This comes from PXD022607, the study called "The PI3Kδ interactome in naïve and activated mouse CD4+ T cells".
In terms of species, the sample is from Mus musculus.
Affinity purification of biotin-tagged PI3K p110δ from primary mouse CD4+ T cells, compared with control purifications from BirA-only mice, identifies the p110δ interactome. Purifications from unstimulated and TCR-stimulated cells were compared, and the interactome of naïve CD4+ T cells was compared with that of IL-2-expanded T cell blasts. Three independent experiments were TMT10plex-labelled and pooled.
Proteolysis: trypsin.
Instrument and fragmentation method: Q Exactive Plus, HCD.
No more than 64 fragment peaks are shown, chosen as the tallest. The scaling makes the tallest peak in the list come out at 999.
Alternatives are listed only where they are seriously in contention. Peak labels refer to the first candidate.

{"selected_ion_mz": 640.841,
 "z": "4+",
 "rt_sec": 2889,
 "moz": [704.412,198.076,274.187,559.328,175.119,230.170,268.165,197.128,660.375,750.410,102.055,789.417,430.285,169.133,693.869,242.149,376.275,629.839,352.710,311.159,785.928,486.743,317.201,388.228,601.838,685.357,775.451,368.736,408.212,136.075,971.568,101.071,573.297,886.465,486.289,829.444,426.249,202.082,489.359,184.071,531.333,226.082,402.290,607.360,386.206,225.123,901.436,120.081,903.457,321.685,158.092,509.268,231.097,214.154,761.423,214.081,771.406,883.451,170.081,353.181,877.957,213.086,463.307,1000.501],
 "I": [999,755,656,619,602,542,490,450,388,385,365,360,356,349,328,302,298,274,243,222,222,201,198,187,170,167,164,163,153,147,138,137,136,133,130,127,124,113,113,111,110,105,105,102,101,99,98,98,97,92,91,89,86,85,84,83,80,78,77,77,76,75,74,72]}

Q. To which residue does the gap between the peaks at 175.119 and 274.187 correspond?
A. The separation is 99.068, consistent with valine (V) at residue mass 99.068.

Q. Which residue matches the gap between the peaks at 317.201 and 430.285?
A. For a gap of 113.084, the match is leucine or isoleucine (L/I), with residue mass 113.084.

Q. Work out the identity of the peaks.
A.
- 101.071: Imm-Q
- 102.055: Imm-E
- 158.092: y1-NH3+
- 175.119: y1+
- 184.071: internal-NS-H2O
- 202.082: internal-NS
- 213.086: internal-ET-H2O
- 214.154: internal-LQ-CO
- 230.170: whole tag
- 231.097: internal-ET
- 242.149: internal-LQ
- 274.187: y2+
- 317.201: b1+
- 386.206: y3-NH3+
- 402.290: a2+
- 430.285: b2+
- 509.268: y8++
- 531.333: a3+
- 559.328: b3+
- 573.297: y9++
- 629.839: y10++
- 660.375: b4+
- 685.357: y11-NH3++
- 693.869: y11++
- 750.410: y12++
- 761.423: a5+
- 771.406: b5-H2O+
- 785.928: y13++
- 789.417: b5+
- 829.444: y14++
- 877.957: y15-NH3++
- 886.465: y15++
- 901.436: y7-NH3+
- 903.457: b6+
- 1000.501: y8-NH3+

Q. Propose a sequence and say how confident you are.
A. (tmt)-SLETENSALQLQVTEREEVR (confidence 99%)

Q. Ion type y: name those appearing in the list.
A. y1, y2, y8, y9, y10, y11, y12, y13, y14 and y15.